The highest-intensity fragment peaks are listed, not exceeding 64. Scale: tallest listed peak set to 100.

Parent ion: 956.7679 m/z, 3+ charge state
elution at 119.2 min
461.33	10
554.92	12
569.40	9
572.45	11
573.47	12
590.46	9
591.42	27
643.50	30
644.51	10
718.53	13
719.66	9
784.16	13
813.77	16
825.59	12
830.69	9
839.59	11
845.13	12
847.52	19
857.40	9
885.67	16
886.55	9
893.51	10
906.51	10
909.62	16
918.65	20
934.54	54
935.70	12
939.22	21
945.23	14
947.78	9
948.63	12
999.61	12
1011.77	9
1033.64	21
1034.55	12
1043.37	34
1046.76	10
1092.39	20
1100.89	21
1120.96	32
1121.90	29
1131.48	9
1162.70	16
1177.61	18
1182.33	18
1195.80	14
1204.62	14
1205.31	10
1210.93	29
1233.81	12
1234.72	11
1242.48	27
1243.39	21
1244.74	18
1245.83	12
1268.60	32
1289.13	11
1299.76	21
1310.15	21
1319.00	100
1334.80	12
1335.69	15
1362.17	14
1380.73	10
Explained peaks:
  461.33 y4
  590.46 y5
  718.53 y6
  847.52 y7
  934.54 y8
  1033.64 y9
  1162.70 y10
  1233.81 y11
  813.77 y15^2
  906.51 y16^2
  999.61 y17^2
  1043.37 y18^2
  1100.89 y19^2
  1182.33 y20^2
  1210.93 y21^2
  1319.00 y23^2
  1380.73 b11
  918.65 b16^2
  1011.77 b18^2
  1204.62 b21^2
  909.62 b16-H2O^2
  935.70 y8 isotope
  1034.55 y9 isotope
  1234.72 y11 isotope
First choice: TMTDGYDSWWHVGVAEVSEQESVQK
Estimated probability: 99%
Close rivals: nothing close
Modifications: none | Monoisotopic mass: 2867.2708 Da | Error: +3.8 ppm | Intensity explained: 44% | Bond coverage: 17 of 24 | Neutral mass: 2867.282 Da

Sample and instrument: The sample analysed here came from Bacillus subtilis subsp. subtilis str. 168. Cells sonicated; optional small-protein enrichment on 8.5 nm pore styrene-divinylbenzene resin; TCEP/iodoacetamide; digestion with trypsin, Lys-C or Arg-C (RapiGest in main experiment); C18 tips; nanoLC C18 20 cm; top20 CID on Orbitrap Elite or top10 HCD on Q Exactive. Sample conditions: strain: 168 trp+; material: cells; extract: trypsin digest; method: LTQ Orbitrap Elite, CID. Protein digestion was performed with trypsin. The method of fragmentation was CID. Fragment tolerance: 0.5 m/z.